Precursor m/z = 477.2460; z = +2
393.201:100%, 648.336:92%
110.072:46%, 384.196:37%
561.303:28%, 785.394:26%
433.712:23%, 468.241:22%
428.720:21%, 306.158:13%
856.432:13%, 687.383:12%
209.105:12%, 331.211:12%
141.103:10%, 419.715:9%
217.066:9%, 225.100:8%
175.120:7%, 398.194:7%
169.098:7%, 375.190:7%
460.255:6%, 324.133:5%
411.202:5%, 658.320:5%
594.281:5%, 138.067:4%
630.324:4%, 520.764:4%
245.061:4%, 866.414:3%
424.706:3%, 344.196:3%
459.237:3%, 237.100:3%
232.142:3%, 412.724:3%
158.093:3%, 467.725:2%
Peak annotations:
  393.201 y7 2+
  648.336 y6
  110.072 imm. H
  384.196 y7-H2O 2+
  561.303 y5
  785.394 y7
  468.241 p-H2O 2+
  428.720 y8 2+
  306.158 b3
  856.432 y8
  209.105 internal-AH
  331.211 y3
  141.103 a2
  419.715 y8-H2O 2+
  225.100 internal-HS
  175.120 y1
  169.098 b2
  460.255 y4
  630.324 y6-H2O
  232.142 y2
  158.093 y1-NH3
Rank 1: PAHSTEVGR
Certainty: 0.99
Chemical formula: C39H64N14O14; Error: +5.0 ppm; Explained intensity: 81%; Bonds covered: 8 of 8; From protein: Leucine-rich repeat flightless-interacting protein 1 (LRRFIP1, Q32MZ4); Position in protein: 488-496; Taxon: Homo sapiens; Stretches of unproven order: none

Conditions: This sample is of Homo sapiens origin. These are HCD spectra.